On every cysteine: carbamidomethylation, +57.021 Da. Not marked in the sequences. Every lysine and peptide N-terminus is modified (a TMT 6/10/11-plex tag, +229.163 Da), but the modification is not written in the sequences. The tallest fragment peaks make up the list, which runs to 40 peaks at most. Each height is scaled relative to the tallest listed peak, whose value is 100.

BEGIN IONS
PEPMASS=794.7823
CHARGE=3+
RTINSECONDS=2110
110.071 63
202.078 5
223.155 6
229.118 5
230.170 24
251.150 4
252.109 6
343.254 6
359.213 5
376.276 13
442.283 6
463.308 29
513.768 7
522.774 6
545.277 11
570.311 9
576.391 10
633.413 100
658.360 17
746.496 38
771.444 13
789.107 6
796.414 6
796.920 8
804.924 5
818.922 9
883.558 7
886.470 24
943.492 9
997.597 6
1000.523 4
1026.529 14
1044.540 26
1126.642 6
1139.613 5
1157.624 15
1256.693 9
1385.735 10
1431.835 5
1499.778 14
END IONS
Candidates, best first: {"EGEILDGTIVENHIGISK": "very high"}
Modified residues: only the fixed ones | Monoisotopic mass: 2381.3208 Da | Precursor mass error: +1.8 ppm | Cleavages seen: 16 of 17 | Protein: DNA polymerase III subunit delta (holA, A0A411DKW2) | Protein positions: 194-211 | Precursor neutral mass: 2381.325 Da | Order taken from the database: G2-E3
Fragment assignments: 633.413 y4, 110.071 immonium H, 746.496 y5, 463.308 y2, 1044.540 b8, 230.170 intact tag, 886.470 b6, 658.360 b4, 1157.624 b9, 1026.529 b8-18, 1499.778 b12, 376.276 y1, 771.444 b5, 545.277 b3, 576.391 y3, 1385.735 b11, 1256.693 b10, 818.922 b13^2+, 943.492 b7, 883.558 y6, 223.155 y2-18^2+, 252.109 internal NH, 789.107 precursor-17^3+, 997.597 y7, 1126.642 y8, 442.283 y6^2+, 229.118 internal LD, 1139.613 b9-18, 359.213 b1, 251.150 internal HI

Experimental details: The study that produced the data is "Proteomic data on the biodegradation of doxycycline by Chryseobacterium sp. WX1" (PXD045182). Organism(s): Chryseobacterium sp. P567. Cells lysed in 8 M urea/1% SDS with sonication, BCA quantified, reduced, alkylated, digested; peptides TMT-labelled, pooled, fractionated by high-pH C18 UPLC; fractions analysed on Orbitrap Exploris 480. Experimental condition: strain: WX1; material: cells; time: 24 h; medium: doxycycline degradation medium. Peptides were generated by digestion with trypsin. Run on Orbitrap Exploris 480, fragmented with HCD.